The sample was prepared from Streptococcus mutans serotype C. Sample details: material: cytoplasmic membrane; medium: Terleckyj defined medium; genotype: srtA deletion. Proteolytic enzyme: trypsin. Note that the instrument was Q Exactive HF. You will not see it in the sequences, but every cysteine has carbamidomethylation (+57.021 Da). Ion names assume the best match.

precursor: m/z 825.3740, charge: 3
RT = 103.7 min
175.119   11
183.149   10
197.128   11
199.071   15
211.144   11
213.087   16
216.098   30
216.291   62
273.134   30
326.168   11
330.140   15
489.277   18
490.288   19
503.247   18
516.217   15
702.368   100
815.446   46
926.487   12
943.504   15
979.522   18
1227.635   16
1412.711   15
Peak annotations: y4 (490.288) | y6 +PD (702.368) | y7 +L (815.446) | y8 +Q (943.504) | b2 +TN (216.098) | b3 +N (330.140) | b4 +W (516.217) | y8-NH3 (926.487) | b2-NH3 (199.071) | int(LP-CO) (183.149) | int(LP) (211.144) | int(PD) (213.087) | int(LPD) (326.168)
Leading candidate: TNNWVDDGEAENWQLPDLTEK
Probability correct: 90%
Mods: none
Precursor error: -1.3 ppm
Share of listed intensity explained: 61%
Bond coverage: 7 of 20
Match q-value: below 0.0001
Source protein: Endolytic murein transglycosylase (mltG, A0AAX1K374)
Protein's organism: Streptococcus mutans
Observed mass: 2473.100 Da